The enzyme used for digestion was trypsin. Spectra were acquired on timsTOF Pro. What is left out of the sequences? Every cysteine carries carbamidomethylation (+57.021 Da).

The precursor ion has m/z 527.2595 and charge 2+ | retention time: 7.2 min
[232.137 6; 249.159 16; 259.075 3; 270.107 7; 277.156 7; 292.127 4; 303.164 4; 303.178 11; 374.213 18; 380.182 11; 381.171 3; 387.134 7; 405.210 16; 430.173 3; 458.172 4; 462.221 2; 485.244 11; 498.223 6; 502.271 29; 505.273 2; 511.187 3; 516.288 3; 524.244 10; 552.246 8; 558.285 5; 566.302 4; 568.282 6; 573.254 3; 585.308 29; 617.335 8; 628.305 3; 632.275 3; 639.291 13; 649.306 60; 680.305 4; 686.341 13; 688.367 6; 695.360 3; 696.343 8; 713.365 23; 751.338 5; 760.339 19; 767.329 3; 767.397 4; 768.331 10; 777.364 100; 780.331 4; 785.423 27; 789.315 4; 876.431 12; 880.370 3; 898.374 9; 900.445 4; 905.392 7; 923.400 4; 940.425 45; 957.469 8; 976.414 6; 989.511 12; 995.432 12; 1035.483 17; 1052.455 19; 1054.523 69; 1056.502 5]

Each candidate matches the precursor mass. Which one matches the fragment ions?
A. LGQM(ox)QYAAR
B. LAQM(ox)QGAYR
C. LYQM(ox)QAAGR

Answer: C
Counting the matched b and y ions gives 1 for A, 1 for B and 12 for C.

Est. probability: 0.99
Ions assigned:
232.137 → y2
249.159 → a2
277.156 → b2
292.127 → int YQ
303.178 → y3
374.213 → y4
405.210 → b3
485.244 → y5-NH3
502.271 → y5
552.246 → b4
585.308 → y6-CH4SO
632.275 → y6-NH3
649.306 → y6
680.305 → b5
713.365 → y7-CH4SO
751.338 → b6
760.339 → y7-NH3
777.364 → y7
876.431 → y8-CH4SO
923.400 → y8-NH3
940.425 → y8